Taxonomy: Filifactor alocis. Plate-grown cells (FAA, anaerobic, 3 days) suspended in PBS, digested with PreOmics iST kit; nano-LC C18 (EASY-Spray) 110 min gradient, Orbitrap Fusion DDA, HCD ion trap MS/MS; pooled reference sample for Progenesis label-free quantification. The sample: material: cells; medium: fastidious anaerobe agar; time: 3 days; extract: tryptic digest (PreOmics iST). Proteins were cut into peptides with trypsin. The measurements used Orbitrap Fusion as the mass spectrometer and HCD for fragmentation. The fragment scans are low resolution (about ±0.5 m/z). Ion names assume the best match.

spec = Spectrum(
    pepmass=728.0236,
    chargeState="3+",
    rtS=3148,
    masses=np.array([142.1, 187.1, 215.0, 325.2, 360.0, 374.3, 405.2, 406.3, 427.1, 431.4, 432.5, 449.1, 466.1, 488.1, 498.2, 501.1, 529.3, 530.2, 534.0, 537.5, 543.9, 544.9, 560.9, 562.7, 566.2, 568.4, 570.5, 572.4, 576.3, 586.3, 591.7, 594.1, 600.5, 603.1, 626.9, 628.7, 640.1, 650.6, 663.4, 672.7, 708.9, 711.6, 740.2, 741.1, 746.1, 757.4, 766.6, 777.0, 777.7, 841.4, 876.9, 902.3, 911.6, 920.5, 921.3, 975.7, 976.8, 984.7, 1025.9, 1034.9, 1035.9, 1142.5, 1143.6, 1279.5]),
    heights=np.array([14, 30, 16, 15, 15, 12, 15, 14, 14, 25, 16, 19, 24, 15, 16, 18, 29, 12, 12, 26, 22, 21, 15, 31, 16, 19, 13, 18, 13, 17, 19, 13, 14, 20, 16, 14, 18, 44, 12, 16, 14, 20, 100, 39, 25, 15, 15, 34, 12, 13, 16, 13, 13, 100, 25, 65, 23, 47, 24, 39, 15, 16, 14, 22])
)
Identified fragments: 1142.5 [y10]; 1279.5 [y11]; 777.0 [y14++]; 841.4 [y15++]; 876.9 [y16++]; 920.5 [y17++]; 984.7 [y18++]; 1034.9 [y19++]; 215.0 [b2]; 672.7 [b13++]; 325.2 [b3-H2O]; 663.4 [b13-H2O++]; 187.1 [a2]; 911.6 [b17++ or y17-H2O++]
Hits: {"ITQSAEATTHSTDLYSDTLK": "almost certain, 99%"}
Modifications: none; Precursor error: +2.4 ppm; Explained intensity: 27%; Bond coverage: 9 of 19; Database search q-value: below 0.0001; Protein: 2,4-diaminopentanoate dehydrogenase C-terminal domain-containing protein (HMPREF0389_01077, D6GQV1); Protein positions: 230-249; Taxon: Filifactor alocis; Neutral mass: 2181.049 Da; Stretches of unproven order: A7-T9, S11-D13, L14-K20